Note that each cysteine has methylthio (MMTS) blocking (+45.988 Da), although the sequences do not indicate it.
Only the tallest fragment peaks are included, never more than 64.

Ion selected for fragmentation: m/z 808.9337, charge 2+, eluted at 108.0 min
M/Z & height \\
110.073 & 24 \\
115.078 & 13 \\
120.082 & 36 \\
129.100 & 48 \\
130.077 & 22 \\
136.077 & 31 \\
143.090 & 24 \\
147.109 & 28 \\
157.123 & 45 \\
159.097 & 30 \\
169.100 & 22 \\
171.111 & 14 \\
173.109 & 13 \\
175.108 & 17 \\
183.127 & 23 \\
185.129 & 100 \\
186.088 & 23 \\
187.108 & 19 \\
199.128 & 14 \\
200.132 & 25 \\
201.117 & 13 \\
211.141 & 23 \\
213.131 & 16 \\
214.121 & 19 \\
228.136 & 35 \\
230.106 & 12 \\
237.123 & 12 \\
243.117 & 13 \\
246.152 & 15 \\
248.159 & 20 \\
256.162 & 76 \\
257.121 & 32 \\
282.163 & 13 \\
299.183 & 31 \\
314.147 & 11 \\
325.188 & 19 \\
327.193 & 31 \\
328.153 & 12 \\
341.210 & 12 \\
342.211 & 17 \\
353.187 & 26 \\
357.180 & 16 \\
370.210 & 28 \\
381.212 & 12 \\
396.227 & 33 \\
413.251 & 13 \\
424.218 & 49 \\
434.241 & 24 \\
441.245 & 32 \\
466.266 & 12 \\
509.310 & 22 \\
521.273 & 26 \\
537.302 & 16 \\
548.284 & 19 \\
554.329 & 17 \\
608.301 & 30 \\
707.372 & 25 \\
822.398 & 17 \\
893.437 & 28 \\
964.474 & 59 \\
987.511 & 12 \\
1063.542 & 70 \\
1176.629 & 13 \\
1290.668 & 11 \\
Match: LAAANIVAADVSSWTK, probability 99%
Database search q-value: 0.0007
Protein match: non-reducing end alpha-L-arabinofuranosidase (KY290_006720, A0ABQ7WHT0)
Precursor neutral mass: 1615.853 Da
Peak identities: b2 (185.13), y2 (248.16), b3 (256.16), AANI internal (370.21), a5 (413.25), b5-17 (424.22), y3 (434.24), b5 (441.25), y4 (521.27), b6-17 (537.30), b6 (554.33), y5 (608.30), y6 (707.37), y7 (822.40), y8 (893.44), y9 (964.47), y10 (1063.54), y11 (1176.63), y12 (1290.67)

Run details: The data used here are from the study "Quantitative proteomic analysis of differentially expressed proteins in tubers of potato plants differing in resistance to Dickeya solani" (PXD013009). organism=Solanum tuberosum. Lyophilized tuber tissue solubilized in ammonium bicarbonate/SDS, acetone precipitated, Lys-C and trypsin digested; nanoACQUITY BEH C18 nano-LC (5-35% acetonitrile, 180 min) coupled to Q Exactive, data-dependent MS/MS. Sample details: material: tuber tissue. The protein sample was treated with trypsin for digestion. Which instrument? Q Exactive.